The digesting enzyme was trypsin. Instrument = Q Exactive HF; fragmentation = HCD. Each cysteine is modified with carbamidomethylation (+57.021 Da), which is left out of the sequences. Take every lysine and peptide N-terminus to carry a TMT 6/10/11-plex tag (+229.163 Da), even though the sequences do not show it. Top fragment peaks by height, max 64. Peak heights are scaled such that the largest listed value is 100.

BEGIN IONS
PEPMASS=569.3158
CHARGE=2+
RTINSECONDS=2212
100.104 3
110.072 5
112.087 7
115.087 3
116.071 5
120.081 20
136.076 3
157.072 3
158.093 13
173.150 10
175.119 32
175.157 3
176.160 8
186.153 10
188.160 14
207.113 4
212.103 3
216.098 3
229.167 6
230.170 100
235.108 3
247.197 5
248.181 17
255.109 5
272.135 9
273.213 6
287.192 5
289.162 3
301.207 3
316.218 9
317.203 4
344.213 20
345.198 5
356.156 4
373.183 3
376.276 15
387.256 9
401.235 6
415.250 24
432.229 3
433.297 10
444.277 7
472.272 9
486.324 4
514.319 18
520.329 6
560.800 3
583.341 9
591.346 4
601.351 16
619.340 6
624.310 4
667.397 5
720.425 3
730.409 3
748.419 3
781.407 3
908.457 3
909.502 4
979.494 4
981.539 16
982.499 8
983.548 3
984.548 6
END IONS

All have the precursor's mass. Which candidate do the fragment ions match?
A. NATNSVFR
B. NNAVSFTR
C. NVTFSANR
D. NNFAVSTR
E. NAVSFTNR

E, NAVSFTNR. Count of matched b and y ions: 3 for A, 2 for B, 3 for C, 2 for D and 8 for E.

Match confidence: very high
Ion assignments:
| m/z | ion |
|---|---|
| 175.119 | y(1) |
| 289.162 | y(2) |
| 624.310 | y(5) |
| 344.213 | b(1) |
| 415.250 | b(2) |
| 514.319 | b(3) |
| 601.351 | b(4) |
| 748.419 | b(5) |
| 158.093 | y(1)-NH3 |
| 272.135 | y(2)-NH3 |
| 373.183 | y(3)-NH3 |
| 583.341 | b(4)-H2O |
| 730.409 | b(5)-H2O |
| 316.218 | a(1) |
| 387.256 | a(2) |
| 486.324 | a(3) |
| 720.425 | a(5) |
| 560.800 | p-NH3^2 |
| 112.087 | immonium R-NH3 |
| 120.081 | immonium F |
| 230.170 | cleaved tag |